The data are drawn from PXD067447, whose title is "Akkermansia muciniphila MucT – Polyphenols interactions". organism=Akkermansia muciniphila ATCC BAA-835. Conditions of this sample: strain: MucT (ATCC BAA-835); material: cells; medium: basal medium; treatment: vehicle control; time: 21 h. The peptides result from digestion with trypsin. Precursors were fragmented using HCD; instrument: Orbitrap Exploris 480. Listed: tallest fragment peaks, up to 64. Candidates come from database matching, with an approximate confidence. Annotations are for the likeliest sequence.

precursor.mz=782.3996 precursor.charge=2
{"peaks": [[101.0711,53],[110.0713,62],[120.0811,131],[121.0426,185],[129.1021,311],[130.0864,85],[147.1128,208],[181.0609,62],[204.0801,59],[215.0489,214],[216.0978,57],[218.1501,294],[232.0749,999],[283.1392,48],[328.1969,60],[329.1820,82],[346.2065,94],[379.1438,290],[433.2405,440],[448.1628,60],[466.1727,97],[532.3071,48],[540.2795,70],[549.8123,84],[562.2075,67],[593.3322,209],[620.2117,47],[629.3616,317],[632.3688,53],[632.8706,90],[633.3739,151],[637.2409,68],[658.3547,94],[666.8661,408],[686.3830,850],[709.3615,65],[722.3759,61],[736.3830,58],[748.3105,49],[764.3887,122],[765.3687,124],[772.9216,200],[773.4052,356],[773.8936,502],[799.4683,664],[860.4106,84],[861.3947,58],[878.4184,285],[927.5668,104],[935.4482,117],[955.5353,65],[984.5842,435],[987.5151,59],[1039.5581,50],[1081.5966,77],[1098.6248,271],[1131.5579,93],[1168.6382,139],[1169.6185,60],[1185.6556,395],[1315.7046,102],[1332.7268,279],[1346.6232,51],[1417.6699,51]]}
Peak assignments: 147.11 y1, 218.15 y2, 346.21 y3, 433.24 y4, 532.31 y5, 629.36 y6, 686.38 y7, 799.47 y8, 927.57 y9, 984.58 y10, 1098.62 y11, 549.81 y11²⁺, 1185.66 y12, 593.33 y12²⁺, 1332.73 y13, 666.87 y13²⁺, 232.07 b2, 379.14 b3, 466.17 b4, 637.24 b6, 878.42 b8, 935.45 b9, 1131.56 b11, 129.10 y1-H2O, 130.09 y1-NH3, 328.20 y3-H2O, 329.18 y3-NH3, 1081.60 y11-NH3, 1168.64 y12-NH3, 1315.70 y13-NH3, 658.35 y13-NH3²⁺, 722.38 y14-NH3²⁺, 215.05 b2-NH3, 448.16 b4-H2O, 562.21 b5-H2O, 620.21 b6-NH3, 748.31 b7-NH3, 860.41 b8-H2O, 861.39 b8-NH3, 204.08 a2, 773.89 p-NH3²⁺, 216.10 int(SQ), 101.07 Imm-Q, 120.08 Imm-F
Peptide candidates:
* CQFSNGKLGPVSQAK | near certain, 99%
Modified residues: none
Molecular formula: C67H110N20O21S
Theoretical neutral mass: 1562.7875 Da
Precursor mass error: -1.8 ppm
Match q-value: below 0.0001
Source protein: alpha-L-fucosidase (Amuc_0392, B2UNB9)
Residues: 555-569
Neutral mass: 1562.785 Da
Order taken from the database: C1-Q2